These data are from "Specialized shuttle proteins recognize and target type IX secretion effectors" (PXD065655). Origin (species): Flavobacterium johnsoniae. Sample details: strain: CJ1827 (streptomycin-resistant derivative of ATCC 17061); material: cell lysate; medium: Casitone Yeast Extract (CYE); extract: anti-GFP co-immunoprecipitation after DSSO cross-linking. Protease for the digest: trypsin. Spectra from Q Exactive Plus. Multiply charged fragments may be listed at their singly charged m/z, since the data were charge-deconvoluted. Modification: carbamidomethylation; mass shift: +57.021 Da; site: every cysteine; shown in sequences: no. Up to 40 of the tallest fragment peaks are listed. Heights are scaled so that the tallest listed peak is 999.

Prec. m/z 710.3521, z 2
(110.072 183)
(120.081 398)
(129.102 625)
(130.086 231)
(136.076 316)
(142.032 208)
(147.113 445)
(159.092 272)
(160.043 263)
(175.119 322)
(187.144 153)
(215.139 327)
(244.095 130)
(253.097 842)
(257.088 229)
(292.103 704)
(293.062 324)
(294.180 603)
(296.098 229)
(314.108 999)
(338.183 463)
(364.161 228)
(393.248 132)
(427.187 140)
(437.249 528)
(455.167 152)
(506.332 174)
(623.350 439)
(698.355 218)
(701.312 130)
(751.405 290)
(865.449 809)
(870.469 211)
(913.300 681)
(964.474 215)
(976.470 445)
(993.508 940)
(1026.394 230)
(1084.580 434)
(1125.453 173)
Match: [+27.9949]-NNGLQNQSVVYR, 0.90
Modified residues: formylation on the N-terminus
Intensity explained: 41%
Bond coverage: 9 of 11
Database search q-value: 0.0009
Measured neutral mass: 1418.690 Da
Order not shown by the fragments: N1-N2, S8-V9
Annotation: immonium Y at 136.076, y1 at 175.119, b2 at 257.088, b3-18 at 296.098, b3 at 314.108, y2 at 338.183, b4 at 427.187, y3 at 437.249, y5 at 623.350, y6 at 751.405, y7 at 865.449, y8-17 at 976.470, y8 at 993.508